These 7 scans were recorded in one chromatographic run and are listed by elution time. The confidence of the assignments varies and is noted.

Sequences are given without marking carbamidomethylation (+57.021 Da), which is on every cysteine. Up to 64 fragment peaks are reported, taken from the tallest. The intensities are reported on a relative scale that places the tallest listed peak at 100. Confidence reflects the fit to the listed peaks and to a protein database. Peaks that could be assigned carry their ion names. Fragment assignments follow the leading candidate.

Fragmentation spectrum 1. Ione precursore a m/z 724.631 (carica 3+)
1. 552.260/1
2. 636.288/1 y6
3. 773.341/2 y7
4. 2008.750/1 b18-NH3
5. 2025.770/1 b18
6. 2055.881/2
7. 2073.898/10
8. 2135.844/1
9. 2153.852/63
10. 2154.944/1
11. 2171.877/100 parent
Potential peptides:
1. QRGS(+79.97)ETDTDSEIHESASDK (0.20)
2. QRGSETDTDS(+79.97)EIHESASDK (0.15)
3. QRGSET(+79.97)DTDSEIHESASDK (0.10)
4. QRGSETDT(+79.97)DSEIHESASDK (0.10)
5. something else (0.45)
Positional isomers that this scan does not fully resolve.

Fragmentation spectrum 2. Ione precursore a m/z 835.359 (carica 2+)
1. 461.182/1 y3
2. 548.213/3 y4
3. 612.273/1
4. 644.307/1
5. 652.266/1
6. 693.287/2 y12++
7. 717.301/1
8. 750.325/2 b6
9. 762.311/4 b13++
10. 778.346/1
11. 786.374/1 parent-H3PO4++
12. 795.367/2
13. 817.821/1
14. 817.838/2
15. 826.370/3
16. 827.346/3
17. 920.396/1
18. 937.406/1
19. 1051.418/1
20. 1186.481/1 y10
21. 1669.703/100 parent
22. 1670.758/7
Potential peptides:
1. FHAQHEGESVSY(+79.97)AK (0.55)
2. FHAQHEGESVS(+79.97)YAK (0.30)
3. something else (0.15)
Positional isomers that this scan does not fully resolve.
From protein: Nuclear receptor coactivator 2 (NCOA2, Q15596) | Protein's organism: Homo sapiens

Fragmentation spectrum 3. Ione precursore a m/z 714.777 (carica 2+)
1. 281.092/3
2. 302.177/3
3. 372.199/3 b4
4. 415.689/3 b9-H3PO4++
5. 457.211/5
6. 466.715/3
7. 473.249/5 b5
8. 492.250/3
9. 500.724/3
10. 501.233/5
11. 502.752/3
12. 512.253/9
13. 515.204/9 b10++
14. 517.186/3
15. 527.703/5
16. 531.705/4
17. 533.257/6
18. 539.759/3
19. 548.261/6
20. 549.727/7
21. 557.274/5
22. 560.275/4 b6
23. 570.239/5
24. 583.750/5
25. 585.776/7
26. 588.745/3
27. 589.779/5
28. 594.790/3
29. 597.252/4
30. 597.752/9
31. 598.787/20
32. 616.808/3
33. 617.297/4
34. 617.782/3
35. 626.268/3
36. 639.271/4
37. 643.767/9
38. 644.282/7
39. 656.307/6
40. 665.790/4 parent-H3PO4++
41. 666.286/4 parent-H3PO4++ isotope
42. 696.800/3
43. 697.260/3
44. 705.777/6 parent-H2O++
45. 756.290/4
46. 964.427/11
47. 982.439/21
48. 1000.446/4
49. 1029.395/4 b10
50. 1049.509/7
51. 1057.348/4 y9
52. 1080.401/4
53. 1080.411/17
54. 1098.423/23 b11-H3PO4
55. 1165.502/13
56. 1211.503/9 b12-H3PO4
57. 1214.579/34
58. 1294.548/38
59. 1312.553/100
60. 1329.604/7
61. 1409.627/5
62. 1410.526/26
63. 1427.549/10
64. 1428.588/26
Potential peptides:
1. RGSATSSS(+79.97)NTS(+79.97)LT (0.45)
2. RGSATSS(+79.97)SNTS(+79.97)LT (0.35)
3. something else (0.20)
Positional isomers that this scan does not fully resolve.

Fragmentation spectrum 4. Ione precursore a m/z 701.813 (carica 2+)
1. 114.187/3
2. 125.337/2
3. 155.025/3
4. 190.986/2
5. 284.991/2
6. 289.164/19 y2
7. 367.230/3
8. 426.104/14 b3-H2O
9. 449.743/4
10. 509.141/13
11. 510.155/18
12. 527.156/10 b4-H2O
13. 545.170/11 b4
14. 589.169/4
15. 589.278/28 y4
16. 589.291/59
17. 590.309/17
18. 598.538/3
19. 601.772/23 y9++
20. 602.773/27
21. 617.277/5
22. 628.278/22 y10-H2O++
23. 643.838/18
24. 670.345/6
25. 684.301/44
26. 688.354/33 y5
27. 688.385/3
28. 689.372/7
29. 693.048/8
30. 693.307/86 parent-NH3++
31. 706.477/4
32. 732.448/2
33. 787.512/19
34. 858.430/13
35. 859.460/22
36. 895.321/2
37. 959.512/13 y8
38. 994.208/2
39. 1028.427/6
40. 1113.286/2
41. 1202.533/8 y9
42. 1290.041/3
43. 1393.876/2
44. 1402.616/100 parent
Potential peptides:
1. EAY(+79.97)TAVVYHNR (0.99)
Modifications: phosphorylation on Y3 | Monoisotopic mass: 1401.6078 Da | Bonds covered: 6 of 10 | From protein: Dedicator of cytokinesis protein 7 (DOCK7, Q96N67) | Protein's organism: Homo sapiens

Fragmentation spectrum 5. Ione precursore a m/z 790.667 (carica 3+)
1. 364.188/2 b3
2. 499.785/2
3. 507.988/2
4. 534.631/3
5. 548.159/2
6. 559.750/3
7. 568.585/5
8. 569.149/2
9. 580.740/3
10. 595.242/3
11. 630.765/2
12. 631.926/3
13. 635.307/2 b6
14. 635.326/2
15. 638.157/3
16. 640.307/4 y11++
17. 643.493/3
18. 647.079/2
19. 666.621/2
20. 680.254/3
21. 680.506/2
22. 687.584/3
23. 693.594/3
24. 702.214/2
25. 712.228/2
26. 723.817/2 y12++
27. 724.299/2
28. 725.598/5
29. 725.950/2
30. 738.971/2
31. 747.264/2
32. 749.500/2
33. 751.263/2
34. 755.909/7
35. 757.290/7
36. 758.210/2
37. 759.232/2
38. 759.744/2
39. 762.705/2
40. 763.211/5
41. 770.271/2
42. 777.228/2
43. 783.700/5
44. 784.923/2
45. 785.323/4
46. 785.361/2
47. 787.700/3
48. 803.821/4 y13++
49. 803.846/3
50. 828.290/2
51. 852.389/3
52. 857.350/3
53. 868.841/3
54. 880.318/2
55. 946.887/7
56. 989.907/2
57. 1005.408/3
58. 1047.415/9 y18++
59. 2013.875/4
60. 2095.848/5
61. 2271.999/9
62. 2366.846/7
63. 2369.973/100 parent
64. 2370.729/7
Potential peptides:
1. YISDGVECS(+79.97)PPAS(+79.97)PARPNHR (0.90)
Modifications: phosphorylation on S9 and phosphorylation on S13 | Monoisotopic mass: 2368.9661 Da | Bonds covered: 6 of 19 | From protein: MARVEL domain-containing protein 2 (MARVELD2, Q8N4S9) | Protein's organism: Homo sapiens

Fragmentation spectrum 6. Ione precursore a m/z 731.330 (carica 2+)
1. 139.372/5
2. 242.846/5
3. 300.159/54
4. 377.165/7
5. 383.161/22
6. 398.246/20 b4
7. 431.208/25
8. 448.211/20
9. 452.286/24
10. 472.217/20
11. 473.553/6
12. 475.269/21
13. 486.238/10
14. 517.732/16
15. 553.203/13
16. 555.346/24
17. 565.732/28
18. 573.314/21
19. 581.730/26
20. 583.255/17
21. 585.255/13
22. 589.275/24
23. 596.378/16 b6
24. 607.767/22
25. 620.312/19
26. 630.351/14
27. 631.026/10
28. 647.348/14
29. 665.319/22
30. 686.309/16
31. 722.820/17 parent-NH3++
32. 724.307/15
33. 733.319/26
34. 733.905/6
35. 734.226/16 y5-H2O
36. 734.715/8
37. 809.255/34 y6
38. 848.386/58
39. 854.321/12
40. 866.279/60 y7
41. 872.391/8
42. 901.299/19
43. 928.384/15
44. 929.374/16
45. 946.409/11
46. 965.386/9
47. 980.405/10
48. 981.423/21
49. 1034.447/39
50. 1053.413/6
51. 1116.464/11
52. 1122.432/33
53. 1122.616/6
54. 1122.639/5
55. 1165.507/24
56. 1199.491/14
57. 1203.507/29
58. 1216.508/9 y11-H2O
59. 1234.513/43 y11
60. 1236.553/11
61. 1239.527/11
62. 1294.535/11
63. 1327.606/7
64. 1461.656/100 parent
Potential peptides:
1. VQIGVVGGSDY(+79.97)CK (0.90)
Modifications: phosphorylation on Y11 | Monoisotopic mass: 1460.6371 Da | Bonds covered: 4 of 12 | From protein: Phosphomannomutase 1 (PMM1, Q92871) | Protein's organism: Homo sapiens

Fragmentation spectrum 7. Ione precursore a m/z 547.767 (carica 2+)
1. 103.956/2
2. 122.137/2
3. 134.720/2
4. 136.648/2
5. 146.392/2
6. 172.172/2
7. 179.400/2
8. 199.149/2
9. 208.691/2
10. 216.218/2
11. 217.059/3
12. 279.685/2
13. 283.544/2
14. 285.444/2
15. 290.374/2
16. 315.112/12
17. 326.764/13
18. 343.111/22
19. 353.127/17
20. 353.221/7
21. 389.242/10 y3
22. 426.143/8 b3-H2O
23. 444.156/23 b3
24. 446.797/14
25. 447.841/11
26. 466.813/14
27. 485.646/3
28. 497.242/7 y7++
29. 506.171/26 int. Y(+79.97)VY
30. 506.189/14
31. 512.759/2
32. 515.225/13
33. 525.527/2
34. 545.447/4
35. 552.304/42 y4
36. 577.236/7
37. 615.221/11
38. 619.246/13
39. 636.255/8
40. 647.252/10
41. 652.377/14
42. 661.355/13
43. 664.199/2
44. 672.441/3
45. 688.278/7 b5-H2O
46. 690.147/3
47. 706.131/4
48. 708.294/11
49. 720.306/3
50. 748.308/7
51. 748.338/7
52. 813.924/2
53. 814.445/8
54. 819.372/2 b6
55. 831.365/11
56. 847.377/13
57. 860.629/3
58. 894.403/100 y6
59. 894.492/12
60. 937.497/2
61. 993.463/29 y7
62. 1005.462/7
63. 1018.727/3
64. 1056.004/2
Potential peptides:
1. TVY(+79.97)VYLEK (0.99)
Modifications: phosphorylation on Y3 | Monoisotopic mass: 1093.5097 Da | Bonds covered: 6 of 7 | From protein: Cohesin subunit SA-2 (STAG2, Q8N3U4) | Protein's organism: Homo sapiens

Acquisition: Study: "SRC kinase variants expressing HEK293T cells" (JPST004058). The biological material was derived from Homo sapiens. Sample conditions: strain: HEK293T; material: cell lysate; extract: TiO2 phosphopeptide enrichment. Peptides were produced with trypsin as the protease.